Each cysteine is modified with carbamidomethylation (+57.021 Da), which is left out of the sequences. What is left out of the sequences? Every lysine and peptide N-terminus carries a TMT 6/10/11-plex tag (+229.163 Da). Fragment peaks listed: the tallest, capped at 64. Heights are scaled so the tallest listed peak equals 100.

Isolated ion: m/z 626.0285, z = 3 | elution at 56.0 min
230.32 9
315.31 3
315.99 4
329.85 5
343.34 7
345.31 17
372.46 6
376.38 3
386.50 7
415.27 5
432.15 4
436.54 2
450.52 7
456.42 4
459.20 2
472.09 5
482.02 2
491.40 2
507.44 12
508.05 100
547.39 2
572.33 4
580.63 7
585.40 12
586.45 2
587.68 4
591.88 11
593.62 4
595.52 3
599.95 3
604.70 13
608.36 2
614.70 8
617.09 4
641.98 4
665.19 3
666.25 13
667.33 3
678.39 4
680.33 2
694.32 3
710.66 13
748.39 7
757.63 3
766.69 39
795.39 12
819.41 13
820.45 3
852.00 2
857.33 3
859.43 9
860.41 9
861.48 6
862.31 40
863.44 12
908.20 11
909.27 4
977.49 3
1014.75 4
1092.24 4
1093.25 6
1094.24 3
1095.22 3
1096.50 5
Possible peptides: {"KAIQDPAFSDGIR": "99%"}
PTMs: only the fixed ones | Chemical formula: C78[13C]8H140N20[15N]2O24 | Calculated mass: 1875.0620 Da | Taxon: Homo sapiens | Measured neutral mass: 1875.064 Da | Order taken from the database: K1-Q4, P6-A7, F8-D10, I12-R13
What each peak is:
230.32 9 ?
315.31 3 ?
315.99 4 ?
329.85 5 ?
343.34 7 ?
345.31 17 y3
372.46 6 ?
376.38 3 ?
386.50 7 ?
415.27 5 ?
432.15 4 ?
436.54 2 ?
450.52 7 ?
456.42 4 ?
459.20 2 ?
472.09 5 ?
482.02 2 ?
491.40 2 ?
507.44 12 ?
508.05 100 b5²⁺
547.39 2 ?
572.33 4 ?
580.63 7 ?
585.40 12 ?
586.45 2 ?
587.68 4 ?
591.88 11 b7²⁺
593.62 4 ?
595.52 3 ?
599.95 3 ?
604.70 13 ?
608.36 2 ?
614.70 8 ?
617.09 4 ?
641.98 4 ?
665.19 3 ?
666.25 13 ?
667.33 3 ?
678.39 4 ?
680.33 2 ?
694.32 3 y6
710.66 13 ?
748.39 7 ?
757.63 3 ?
766.69 39 b10²⁺
795.39 12 b11²⁺
819.41 13 ?
820.45 3 ?
852.00 2 ?
857.33 3 ?
859.43 9 ?
860.41 9 ?
861.48 6 ?
862.31 40 y8
863.44 12 y8 M+1
908.20 11 ?
909.27 4 ?
977.49 3 y9
1014.75 4 b5
1092.24 4 ?
1093.25 6 ?
1094.24 3 ?
1095.22 3 ?
1096.50 5 ?

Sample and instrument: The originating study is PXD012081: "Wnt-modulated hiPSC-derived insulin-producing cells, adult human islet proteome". Sample origin: Homo sapiens. Sample details: run type: fraction series; material: hiPSC-derived pancreatic endocrine cells and adult pancreatic islets (mixed in TMT pool); extract: basic pH reversed-phase peptide fraction. The peptides come from proteins digested with trypsin. The spectra come from Orbitrap Fusion, and fragmentation was by CID. Low-resolution MS/MS; allow 0.5 m/z on fragment masses.